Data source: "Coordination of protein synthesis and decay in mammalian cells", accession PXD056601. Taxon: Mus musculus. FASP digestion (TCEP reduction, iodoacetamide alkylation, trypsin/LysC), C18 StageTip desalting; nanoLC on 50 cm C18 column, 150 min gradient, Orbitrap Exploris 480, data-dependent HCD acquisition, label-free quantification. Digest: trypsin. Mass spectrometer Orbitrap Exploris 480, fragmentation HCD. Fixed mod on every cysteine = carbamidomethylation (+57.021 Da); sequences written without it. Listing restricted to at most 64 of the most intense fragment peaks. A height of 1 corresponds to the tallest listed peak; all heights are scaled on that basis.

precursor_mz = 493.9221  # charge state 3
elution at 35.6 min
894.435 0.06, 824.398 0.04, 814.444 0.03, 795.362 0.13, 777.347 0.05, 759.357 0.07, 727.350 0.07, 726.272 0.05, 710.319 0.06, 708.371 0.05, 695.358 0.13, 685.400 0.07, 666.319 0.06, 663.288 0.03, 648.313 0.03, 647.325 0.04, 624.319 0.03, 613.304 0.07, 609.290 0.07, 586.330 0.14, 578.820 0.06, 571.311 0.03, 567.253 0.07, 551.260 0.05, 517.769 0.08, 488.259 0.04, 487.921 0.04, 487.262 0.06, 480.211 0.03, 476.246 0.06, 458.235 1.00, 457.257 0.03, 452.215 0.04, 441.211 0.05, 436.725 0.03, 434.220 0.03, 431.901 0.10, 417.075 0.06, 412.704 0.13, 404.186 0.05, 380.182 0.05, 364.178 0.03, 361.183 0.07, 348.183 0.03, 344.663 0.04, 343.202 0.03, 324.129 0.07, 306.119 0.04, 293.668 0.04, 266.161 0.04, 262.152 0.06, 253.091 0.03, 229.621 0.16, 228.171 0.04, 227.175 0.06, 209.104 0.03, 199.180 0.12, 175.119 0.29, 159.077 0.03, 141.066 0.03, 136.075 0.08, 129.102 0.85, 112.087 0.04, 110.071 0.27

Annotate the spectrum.
y1 (175.119) | y3 (361.183) | y4 (458.235) | y4^2 (229.621) | y5 (586.330) | y5^2 (293.668) | y6 (685.400) | y6^2 (343.202) | y7 (814.444) | y8^2 (457.257) | y10^2 (578.820) | y11^3 (431.901) | b3 (324.129) | b5 (567.253) | b6 (666.319) | b7 (795.362) | b8 (894.435) | y4-NH3 (441.211) | b3-H2O (306.119) | b6-H2O (648.313) | b7-H2O (777.347) | a2 (159.077) | parent-H2O^3 (487.921) | VK internal (228.171) | DH internal (253.091) | HK internal (266.161) | imm. H (110.071) | imm. R-NH3 (112.087) | parent-H2O^3 13C (488.259)

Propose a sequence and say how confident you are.
ADHKDVEVKPADR 99%